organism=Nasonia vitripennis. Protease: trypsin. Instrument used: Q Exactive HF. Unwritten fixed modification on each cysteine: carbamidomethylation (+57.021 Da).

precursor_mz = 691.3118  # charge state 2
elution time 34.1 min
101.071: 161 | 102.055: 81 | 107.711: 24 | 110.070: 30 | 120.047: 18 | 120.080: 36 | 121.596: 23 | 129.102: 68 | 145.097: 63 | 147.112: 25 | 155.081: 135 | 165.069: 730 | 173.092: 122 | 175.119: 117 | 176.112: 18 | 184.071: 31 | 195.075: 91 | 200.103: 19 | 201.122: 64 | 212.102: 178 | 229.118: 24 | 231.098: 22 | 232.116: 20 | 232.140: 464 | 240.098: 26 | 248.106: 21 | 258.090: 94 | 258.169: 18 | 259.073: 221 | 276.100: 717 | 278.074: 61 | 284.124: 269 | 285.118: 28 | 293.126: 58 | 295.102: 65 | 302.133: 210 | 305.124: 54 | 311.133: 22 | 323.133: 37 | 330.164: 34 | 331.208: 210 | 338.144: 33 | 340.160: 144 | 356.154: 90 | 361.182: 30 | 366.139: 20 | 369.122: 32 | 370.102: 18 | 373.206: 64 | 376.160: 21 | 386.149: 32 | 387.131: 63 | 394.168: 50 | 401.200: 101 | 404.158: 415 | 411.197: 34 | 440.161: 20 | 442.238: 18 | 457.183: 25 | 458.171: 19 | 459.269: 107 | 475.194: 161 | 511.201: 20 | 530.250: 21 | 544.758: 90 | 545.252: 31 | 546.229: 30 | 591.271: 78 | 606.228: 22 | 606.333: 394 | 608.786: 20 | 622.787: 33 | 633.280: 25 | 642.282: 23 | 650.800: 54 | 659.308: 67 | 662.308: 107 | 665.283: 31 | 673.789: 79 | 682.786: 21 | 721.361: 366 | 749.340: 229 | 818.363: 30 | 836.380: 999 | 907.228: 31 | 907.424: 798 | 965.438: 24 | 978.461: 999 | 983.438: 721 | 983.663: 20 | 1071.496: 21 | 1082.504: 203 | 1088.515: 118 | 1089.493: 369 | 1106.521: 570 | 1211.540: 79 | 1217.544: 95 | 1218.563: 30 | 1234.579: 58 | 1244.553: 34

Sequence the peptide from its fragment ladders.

With a charge of 2+, the precursor at m/z 691.3118 amounts to 1380.609 Da as a neutral molecule.

Here is the y series, read from the C-terminus and starting from water plus a proton (19.018):
y1 175.119: +156.101 = R
y2 232.140: +57.021 = G
y3 331.208: +99.068 = V
y4 459.269: +128.061 = Q
y5 606.333: +147.064 = F
y6 721.361: +115.028 = D
y7 836.380: +115.019 = D
y8 907.424: +71.044 = A
y9 978.461: +71.037 = A
y10 1106.521: +128.060 = Q
y11 1234.579: +128.058 = Q
Spacing between the final y ion and MH+: 147.04 = M(+15.99)

The b ions, taken from the N-terminus, build up from a proton (1.007):
b2 276.100: +275.093 = a gap that may be M(+15.99) + Q (this step gives no order)
b3 404.158: +128.058 = Q
b4 475.194: +71.036 = A
b5 546.229: +71.035 = A

M[Oxidation]QQAADDFQVGR matches; calculated mass 1380.609 Da.

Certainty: almost certain
Assignments: 175.119 y1; 232.140 y2; 331.208 y3; 459.269 y4; 606.333 y5; 721.361 y6; 361.182 y6^2; 836.380 y7; 907.424 y8; 978.461 y9; 1106.521 y10; 1234.579 y11; 276.100 b2; 404.158 b3; 475.194 b4; 546.229 b5; 442.238 y4-NH3; 1088.515 y10-H2O; 1089.493 y10-NH3; 544.758 y10-H2O^2; 545.252 y10-NH3^2; 1217.544 y11-NH3; 608.786 y11-H2O^2; 212.102 b2-CH4SO; 258.090 b2-H2O; 259.073 b2-NH3; 340.160 b3-CH4SO; 386.149 b3-H2O; 387.131 b3-NH3; 411.197 b4-CH4SO; 457.183 b4-H2O; 458.171 b4-NH3; 120.047 a1; 248.106 a2; 376.160 a3; 659.308 precursor-CH4SO^2; 200.103 int(QA); 101.071 immonium Q; 120.080 immonium F